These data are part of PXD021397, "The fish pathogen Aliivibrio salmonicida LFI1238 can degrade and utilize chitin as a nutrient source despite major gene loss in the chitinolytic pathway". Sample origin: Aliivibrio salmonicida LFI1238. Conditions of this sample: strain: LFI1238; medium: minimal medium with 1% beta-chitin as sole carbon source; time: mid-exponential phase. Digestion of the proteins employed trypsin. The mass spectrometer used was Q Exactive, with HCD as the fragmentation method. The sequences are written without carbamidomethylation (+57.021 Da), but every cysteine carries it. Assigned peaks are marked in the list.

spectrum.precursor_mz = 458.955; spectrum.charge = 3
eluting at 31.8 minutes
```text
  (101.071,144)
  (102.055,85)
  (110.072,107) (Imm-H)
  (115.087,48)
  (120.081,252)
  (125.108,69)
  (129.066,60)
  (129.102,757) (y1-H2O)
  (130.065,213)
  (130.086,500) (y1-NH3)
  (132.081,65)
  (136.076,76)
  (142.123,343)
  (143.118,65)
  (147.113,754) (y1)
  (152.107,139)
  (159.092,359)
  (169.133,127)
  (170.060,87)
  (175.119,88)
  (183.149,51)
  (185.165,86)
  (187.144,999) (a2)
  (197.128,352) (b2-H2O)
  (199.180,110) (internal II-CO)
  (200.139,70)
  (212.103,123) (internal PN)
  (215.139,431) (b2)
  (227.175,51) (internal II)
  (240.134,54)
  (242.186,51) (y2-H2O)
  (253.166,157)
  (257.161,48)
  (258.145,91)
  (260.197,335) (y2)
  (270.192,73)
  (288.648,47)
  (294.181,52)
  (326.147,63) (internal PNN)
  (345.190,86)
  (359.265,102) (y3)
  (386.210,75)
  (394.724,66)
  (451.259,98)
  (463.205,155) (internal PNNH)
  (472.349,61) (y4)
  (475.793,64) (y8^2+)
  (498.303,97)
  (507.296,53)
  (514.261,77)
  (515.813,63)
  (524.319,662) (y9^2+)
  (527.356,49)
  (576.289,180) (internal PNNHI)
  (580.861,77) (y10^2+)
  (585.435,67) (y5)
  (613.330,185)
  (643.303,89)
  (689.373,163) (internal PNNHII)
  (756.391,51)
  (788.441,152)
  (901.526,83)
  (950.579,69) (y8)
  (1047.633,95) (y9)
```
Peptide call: LTLPNNHIIVLK
Conf.: 0.99
Next best: none close
Modified residues: none; Formula: C64H111N17O16; Share of listed intensity explained: 60%; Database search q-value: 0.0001; Protein: Exported protein (VSAL_II0969, B6ESN2); Location: 304-315; Protein's organism: Aliivibrio salmonicida; Measured neutral mass: 1373.843 Da